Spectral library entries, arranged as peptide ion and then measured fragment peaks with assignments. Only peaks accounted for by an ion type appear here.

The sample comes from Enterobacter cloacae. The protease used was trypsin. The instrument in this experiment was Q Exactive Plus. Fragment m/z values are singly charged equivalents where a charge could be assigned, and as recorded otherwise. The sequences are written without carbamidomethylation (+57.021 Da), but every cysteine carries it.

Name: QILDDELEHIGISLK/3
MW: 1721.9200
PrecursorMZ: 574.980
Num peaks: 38
129.103 35 y1-H2O
130.086 27 y1-NH3
147.113 41 y1
201.124 13 IS internal
214.155 48 a2
224.140 14 b2-H2O
225.123 7 b2-NH3
229.119 13 LD internal
231.061 11 DD internal
242.150 8 b2
245.077 9 DE internal
258.145 6 GIS internal
260.198 14 y2
344.146 10 LDD internal
347.230 31 y3
360.104 23 DDE internal
452.252 7 b4-H2O
473.189 12 LDDE internal
517.336 56 y5
630.420 36 y6
696.321 24 b6-H2O
767.479 77 y7
809.402 10 b7-H2O
878.510 12 y8-H2O
896.522 55 y8
938.449 31 b8-H2O
1009.608 38 y9
1075.509 40 b9-H2O
1120.641 19 y10-H2O
1138.653 17 y10
1245.617 24 b11-H2O
1253.676 50 y11
1350.691 16 y12-H2O
1358.702 7 b12-H2O
1368.702 100 y12
1445.733 10 b13-H2O
1463.784 10 y13-H2O
1481.787 56 y13
Match probability: 99%